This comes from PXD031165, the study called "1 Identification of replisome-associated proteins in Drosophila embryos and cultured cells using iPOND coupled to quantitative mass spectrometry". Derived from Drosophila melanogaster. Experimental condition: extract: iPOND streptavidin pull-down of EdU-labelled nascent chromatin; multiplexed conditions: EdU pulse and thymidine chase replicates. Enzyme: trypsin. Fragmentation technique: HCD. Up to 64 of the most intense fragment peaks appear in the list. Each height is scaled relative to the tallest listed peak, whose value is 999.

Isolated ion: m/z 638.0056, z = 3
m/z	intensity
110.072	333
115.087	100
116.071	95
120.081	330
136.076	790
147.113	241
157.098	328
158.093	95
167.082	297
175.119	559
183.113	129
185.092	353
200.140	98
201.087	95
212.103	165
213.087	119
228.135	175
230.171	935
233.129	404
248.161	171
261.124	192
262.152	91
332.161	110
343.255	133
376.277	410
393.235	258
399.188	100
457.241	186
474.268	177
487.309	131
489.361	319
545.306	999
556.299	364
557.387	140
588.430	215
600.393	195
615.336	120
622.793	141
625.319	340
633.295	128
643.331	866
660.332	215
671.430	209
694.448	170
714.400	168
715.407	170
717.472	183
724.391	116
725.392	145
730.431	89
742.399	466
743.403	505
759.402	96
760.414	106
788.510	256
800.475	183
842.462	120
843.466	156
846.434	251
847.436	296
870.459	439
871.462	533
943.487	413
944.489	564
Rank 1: (tmt)-YYSVQVPSVDAPTTR
Reliability: almost certain
Explained intensity: 47%
Residues the ladder does not order: P12-T14
Assignments:
- y(5), 545.306
- intact tag, 230.171
- b(3), 643.331
- immonium Y, 136.076
- y(1), 175.119
- b(4), 742.399
- b(5), 870.459
- y(9), 943.487
- b(2), 556.299
- b(3)-H2O, 625.319
- b(1), 393.235
- y(8), 846.434
- y(6), 660.332
- y(4)-NH3, 457.241
- y(4), 474.268
- a(4), 714.400
- a(5), 842.462
- a(3), 615.336
- b(4)-H2O, 724.391
- internal-PSVD, 399.188
- y(7), 759.402
- y(1)-NH3, 158.093